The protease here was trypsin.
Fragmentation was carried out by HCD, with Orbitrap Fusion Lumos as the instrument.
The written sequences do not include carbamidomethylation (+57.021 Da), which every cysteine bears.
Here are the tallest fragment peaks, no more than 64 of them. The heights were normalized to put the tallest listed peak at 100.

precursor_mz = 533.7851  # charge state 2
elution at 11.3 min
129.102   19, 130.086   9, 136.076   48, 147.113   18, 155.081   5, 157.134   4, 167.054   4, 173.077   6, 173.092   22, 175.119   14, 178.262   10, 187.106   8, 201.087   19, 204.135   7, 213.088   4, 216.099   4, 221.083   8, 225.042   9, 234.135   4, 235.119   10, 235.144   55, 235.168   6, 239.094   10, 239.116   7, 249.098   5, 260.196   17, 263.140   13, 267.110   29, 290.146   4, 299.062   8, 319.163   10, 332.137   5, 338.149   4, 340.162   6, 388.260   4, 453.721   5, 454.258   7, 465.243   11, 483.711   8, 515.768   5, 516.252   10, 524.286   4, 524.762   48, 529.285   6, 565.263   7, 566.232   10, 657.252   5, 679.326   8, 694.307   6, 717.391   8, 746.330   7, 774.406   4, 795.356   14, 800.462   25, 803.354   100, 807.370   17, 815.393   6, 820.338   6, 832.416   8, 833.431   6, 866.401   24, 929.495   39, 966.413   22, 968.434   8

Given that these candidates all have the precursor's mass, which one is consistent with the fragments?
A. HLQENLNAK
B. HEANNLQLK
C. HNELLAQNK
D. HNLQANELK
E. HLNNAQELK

Candidate B. Compare the matched b and y ions: 2 for A, 11 for B, 2 for C, 4 for D and 4 for E.

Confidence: near certain
Fragment ions: 929.495 is y8, 267.110 is b2, 800.462 is y7, 129.102 is y1-H2O, 147.113 is y1, 807.370 is b7, 260.196 is y2, 566.232 is b5, 130.086 is y1-NH3, 679.326 is b6, 239.116 is a2, 340.162 is b6++, 249.098 is b2-H2O, 388.260 is y3, 338.149 is b3